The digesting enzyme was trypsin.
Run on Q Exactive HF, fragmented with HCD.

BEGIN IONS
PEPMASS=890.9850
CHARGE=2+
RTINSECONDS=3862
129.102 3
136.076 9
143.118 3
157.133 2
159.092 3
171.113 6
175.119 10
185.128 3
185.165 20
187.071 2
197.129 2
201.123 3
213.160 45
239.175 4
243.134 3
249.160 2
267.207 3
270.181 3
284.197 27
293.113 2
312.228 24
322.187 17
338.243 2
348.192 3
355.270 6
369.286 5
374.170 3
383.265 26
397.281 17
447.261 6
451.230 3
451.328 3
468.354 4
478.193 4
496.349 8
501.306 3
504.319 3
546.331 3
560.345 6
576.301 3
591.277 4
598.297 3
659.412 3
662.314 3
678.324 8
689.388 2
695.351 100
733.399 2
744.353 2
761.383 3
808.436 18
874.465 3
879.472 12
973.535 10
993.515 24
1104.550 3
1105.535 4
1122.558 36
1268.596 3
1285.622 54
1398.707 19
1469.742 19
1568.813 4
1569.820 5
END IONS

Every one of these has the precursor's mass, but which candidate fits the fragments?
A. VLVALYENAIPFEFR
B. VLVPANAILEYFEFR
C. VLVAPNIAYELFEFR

It's A: VLVALYENAIPFEFR. Totals of matched b and y ions: 19 for A, 8 for B and 10 for C.

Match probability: 99%
Annotation: immonium Y = 136.076; internal-VA-CO = 143.118; internal-AL-CO = 157.133; internal-VA = 171.113; y1 = 175.119; internal-AL = 185.128; a2 = 185.165; b2 = 213.160; internal-LVA = 284.197; internal-YE = 293.113; b3 = 312.228; y2 = 322.187; internal-ALY = 348.192; a4 = 355.270; internal-PFE = 374.170; b4 = 383.265; internal-LVAL = 397.281; internal-VALY = 447.261; y3 = 451.230; a5 = 468.354; internal-YENA = 478.193; b5 = 496.349; y4 = 598.297; b6 = 659.412; y5-NH3 = 678.324; y5 = 695.351; y6 = 808.436; y7 = 879.472; b9 = 973.535; y8 = 993.515; y9-H2O = 1104.550; y9-NH3 = 1105.535; y9 = 1122.558; y10-NH3 = 1268.596; y10 = 1285.622; y11 = 1398.707; y12 = 1469.742; y13 = 1568.813; y13 iso1 = 1569.820